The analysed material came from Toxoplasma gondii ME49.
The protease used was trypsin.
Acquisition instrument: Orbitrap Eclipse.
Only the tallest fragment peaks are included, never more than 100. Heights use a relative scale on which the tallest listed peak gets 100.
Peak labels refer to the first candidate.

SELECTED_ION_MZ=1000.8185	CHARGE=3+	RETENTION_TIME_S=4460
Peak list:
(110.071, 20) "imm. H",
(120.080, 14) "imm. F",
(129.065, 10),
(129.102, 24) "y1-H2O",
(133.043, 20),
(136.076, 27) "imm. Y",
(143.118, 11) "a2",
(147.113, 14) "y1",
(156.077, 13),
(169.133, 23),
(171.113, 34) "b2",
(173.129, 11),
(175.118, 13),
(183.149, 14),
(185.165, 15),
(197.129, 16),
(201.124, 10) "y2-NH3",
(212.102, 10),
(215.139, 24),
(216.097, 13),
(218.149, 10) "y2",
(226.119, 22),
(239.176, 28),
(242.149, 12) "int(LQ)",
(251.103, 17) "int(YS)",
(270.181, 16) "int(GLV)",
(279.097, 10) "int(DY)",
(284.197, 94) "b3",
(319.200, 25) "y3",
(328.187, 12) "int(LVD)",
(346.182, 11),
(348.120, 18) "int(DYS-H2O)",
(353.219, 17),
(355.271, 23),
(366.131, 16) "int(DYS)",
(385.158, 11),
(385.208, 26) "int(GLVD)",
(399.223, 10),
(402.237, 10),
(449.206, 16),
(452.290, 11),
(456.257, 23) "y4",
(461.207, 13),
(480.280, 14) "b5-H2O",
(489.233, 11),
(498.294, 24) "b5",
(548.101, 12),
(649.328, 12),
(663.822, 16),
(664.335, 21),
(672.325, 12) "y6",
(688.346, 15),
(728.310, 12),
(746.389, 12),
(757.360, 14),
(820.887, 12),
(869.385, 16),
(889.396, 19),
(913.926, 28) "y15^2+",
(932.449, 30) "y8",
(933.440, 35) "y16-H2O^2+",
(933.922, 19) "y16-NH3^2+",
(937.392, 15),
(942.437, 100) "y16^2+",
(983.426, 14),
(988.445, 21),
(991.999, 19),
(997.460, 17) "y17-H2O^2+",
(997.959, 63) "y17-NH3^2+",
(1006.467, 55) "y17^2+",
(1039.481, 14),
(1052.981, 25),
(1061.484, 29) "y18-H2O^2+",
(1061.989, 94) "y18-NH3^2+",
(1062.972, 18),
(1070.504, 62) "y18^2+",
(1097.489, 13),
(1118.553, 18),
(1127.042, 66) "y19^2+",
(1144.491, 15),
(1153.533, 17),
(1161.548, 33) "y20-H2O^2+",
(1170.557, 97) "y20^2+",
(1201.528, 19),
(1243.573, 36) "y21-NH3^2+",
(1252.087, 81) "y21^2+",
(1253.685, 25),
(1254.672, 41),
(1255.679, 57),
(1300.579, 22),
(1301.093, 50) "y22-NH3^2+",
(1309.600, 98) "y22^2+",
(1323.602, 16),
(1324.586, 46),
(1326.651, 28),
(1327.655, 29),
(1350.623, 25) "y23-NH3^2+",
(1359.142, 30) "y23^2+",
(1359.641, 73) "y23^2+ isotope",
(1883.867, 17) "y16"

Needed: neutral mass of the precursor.
First m/z − 1.00728, then × 3: 2999.434 Da.

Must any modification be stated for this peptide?
Modifications to report: none.

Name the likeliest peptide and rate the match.
LGLVDYSLQQGGEQNFYRPYSEHTAK, 99%